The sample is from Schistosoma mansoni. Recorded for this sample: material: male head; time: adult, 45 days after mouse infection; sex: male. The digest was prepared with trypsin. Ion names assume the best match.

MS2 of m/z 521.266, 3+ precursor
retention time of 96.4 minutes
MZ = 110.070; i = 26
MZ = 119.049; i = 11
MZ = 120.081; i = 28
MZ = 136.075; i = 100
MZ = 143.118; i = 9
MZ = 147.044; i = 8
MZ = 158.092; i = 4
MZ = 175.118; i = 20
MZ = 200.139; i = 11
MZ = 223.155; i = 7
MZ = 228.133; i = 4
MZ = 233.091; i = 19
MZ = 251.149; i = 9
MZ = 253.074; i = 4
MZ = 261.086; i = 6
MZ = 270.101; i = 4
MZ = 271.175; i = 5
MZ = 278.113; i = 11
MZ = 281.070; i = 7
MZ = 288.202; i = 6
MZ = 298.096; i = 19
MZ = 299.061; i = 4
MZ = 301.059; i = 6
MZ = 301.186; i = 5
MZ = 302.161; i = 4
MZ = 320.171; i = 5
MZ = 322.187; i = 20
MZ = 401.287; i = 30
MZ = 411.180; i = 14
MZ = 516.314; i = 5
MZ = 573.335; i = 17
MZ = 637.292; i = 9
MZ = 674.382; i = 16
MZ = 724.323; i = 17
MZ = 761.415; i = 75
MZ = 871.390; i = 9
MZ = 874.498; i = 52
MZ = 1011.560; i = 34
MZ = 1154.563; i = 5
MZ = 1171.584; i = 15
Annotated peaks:
| m/z | ion |
|---|---|
| 175.118 | y1 +R |
| 288.202 | y2 +L |
| 401.287 | y3 +I |
| 516.314 | y4 +D |
| 573.335 | y5 +G |
| 674.382 | y6 +T |
| 761.415 | y7 +S |
| 874.498 | y8 +L |
| 1011.560 | y9 +H |
| 1171.584 | y10 +C(cam) |
| 278.113 | b2 +YN |
| 158.092 | y1-NH3 |
| 271.175 | y2-NH3 |
| 1154.563 | y10-NH3 |
| 261.086 | b2-NH3 |
| 200.139 | NI-CO internal |
| 223.155 | HL-CO internal |
| 228.133 | NI internal |
| 251.149 | HL internal |
| 270.101 | C(cam)H-CO internal |
| 298.096 | C(cam)H internal |
| 411.180 | IC(cam)H internal |
| 110.070 | H immonium |
| 136.075 | Y immonium |
Candidates:
* YNIC(cam)HLSTGDILR | 99%
Modified residues: carbamidomethylation on C4 | Monoisotopic mass: 1560.7719 Da | Share of listed intensity explained: 75% | Backbone bonds with an ion: 11 of 12 | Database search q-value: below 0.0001 | Taxon: Schistosoma mansoni | Neutral mass: 1560.776 Da